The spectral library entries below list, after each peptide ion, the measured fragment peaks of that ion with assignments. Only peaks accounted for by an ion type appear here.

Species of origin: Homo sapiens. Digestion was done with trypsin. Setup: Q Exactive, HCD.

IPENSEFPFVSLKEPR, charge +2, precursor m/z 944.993
102.055|11% <imm. E>
120.081|16% <imm. F>
175.119|18% <y(1)>
183.149|23% <a(2)>
211.144|24% <b(2)>
272.171|71% <y(2)>
322.178|3% <b(3)-H2O>
331.124|8% <int. ENS>
340.188|4% <b(3)>
341.146|22% <int. PEN>
401.213|4% <y(3)>
428.179|10% <int. PENS>
431.230|10% <int. PFVS>
454.232|4% <b(4)>
529.302|6% <y(4)>
541.258|3% <b(5)>
557.218|15% <int. PENSE>
642.387|4% <y(5)>
652.289|3% <b(6)-H2O>
704.285|12% <int. PENSEF>
729.430|25% <y(6)>
775.397|8% <y(13)²⁺>
828.487|8% <y(7)>
879.448|3% <y(15)-H2O²⁺>
888.448|33% <y(15)²⁺>
936.464|4% <p-NH3²⁺>
975.552|8% <y(8)>
1072.612|100% <y(9)>
1219.683|30% <y(10)>
1435.750|14% <y(12)>
Match probability: 99%

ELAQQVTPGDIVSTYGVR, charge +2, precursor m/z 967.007
101.071|18% <imm. Q>
102.055|10% <a(1)>
136.076|8% <imm. Y>
175.119|21% <y(1)>
215.139|24% <a(2)>
225.123|7% <b(2)-H2O>
243.133|20% <b(2)>
270.109|4% <int. PGD>
296.160|15% <b(3)-H2O>
311.171|7% <int. QVT-H2O>
313.187|13% <int. LAQ>
314.172|3% <b(3)>
328.160|10% <int. AQQ>
329.181|3% <int. QVT>
331.205|4% <y(3)>
424.218|11% <b(4)-H2O>
441.247|3% <int. LAQQ>
442.232|3% <b(4)>
552.281|12% <b(5)-H2O>
570.282|10% <b(5)>
595.317|4% <y(5)>
651.335|3% <b(6)-H2O>
682.348|11% <y(6)>
753.377|8% <b(7)-NH3>
781.413|8% <y(7)>
894.494|17% <y(8)>
1066.548|4% <y(10)>
1163.603|100% <y(11)>
1264.654|43% <y(12)>
1363.720|21% <y(13)>
Match probability: 99%

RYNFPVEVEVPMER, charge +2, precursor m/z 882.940
102.055|20% <imm. E>
112.087|18% <imm. R-NH3>
120.081|31% <imm. F>
136.076|22% <imm. Y>
157.108|24% <y(1)-H2O>
169.132|6% <int. PV-CO>
175.119|100% <y(1)>
197.129|4% <int. PV>
201.105|12% <int. PM-CO>
229.100|6% <int. PM>
287.135|6% <y(2)-NH3>
303.146|5% <b(2)-NH3>
304.163|5% <y(2)>
320.170|4% <b(2)>
326.169|4% <int. PVE>
358.143|12% <int. PME>
417.188|6% <b(3)-NH3>
434.213|11% <b(3)>
515.229|43% <y(4)-NH3>
532.256|24% <y(4)>
553.287|11% <a(4)>
564.252|7% <b(4)-NH3>
581.283|7% <b(4)>
631.323|61% <y(5)>
760.367|12% <y(6)>
859.425|21% <y(7)>
873.937|7% <p-H2O²⁺>
874.425|87% <p-NH3²⁺>
906.448|27% <b(7)>
988.477|7% <y(8)>
1005.515|13% <b(8)>
1106.566|17% <a(9)>
1117.538|12% <b(9)-NH3>
1134.552|58% <b(9)>
1184.601|31% <y(10)>
1205.629|14% <a(10)>
1216.598|5% <b(10)-NH3>
1233.614|29% <b(10)>
1331.671|6% <y(11)>
1591.744|16% <y(13)-NH3>
Match probability: 99%

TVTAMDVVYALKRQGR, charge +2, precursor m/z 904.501
112.087|4% <imm. R-NH3>
136.075|6% <imm. Y>
145.098|7% <int. TA-CO>
157.109|6% <y(1)-H2O>
173.092|8% <int. TA>
173.128|42% <a(2)>
175.118|22% <y(1)>
201.123|28% <b(2)>
232.141|3% <y(2)>
284.159|11% <b(3)-H2O>
302.171|12% <b(3)>
318.112|2% <int. AMD>
346.144|3% <int. MDV>
355.197|18% <b(4)-H2O>
360.197|12% <y(3)>
373.209|8% <b(4)>
419.159|10% <int. TAMD>
496.294|6% <y(8)²⁺>
499.275|3% <y(4)-NH3>
516.302|3% <y(4)>
545.830|6% <y(9)²⁺>
586.847|7% <y(10)-NH3²⁺>
595.360|100% <y(10)²⁺>
601.272|3% <b(6)-H2O>
619.271|12% <b(6)>
627.360|6% <y(5)-NH3>
652.876|8% <y(11)²⁺>
700.334|7% <b(7)-H2O>
718.350|6% <b(7)>
740.451|8% <y(6)-NH3>
753.915|3% <y(13)²⁺>
754.421|3% <y(13)²⁺ M+1>
757.485|3% <y(6)>
795.925|9% <y(14)-NH3²⁺>
804.436|18% <y(14)²⁺>
804.937|19% <y(14)²⁺ M+1>
811.497|13% <y(7)-NH3>
817.406|2% <b(8)>
853.960|6% <y(15)²⁺>
895.492|23% <p-H2O²⁺>
895.984|60% <p-NH3²⁺>
974.555|18% <y(8)-NH3>
991.580|10% <y(8)>
1073.626|14% <y(9)-NH3>
1172.696|6% <y(10)-NH3>
1287.728|12% <y(11)-NH3>
1304.729|6% <y(11)>
1418.755|3% <y(12)-NH3>
1633.861|3% <b(15)>
Match probability: 90%

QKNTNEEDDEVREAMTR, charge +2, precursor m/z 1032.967
101.072|1% <a(1)>
112.088|1% <imm. R-NH3>
175.119|13% <y(1)>
216.098|1% <int. NT>
239.151|6% <b(2)-H2O>
240.135|6% <b(2)-NH3>
257.162|1% <b(2)>
276.167|2% <y(2)>
371.202|2% <b(3)>
407.206|1% <y(3)>
455.223|3% <b(4)-NH3>
478.244|8% <y(4)>
496.257|2% <y(8)²⁺>
553.769|4% <y(9)²⁺>
607.288|3% <y(5)>
675.798|2% <y(11)²⁺>
746.360|1% <y(6)-NH3>
827.361|2% <b(7)-NH3>
847.869|1% <y(14)²⁺>
862.455|5% <y(7)>
904.888|6% <y(15)²⁺>
942.384|5% <b(8)-NH3>
959.409|4% <b(8)>
974.469|2% <y(8)-NH3>
991.501|10% <y(8)>
1023.965|39% <p-H2O²⁺>
1024.455|100% <p-NH3²⁺>
1056.431|2% <b(9)-H2O>
1057.413|2% <b(9)-NH3>
1074.434|5% <b(9)>
1106.523|9% <y(9)>
1333.567|1% <y(11)-NH3>
Match probability: 99%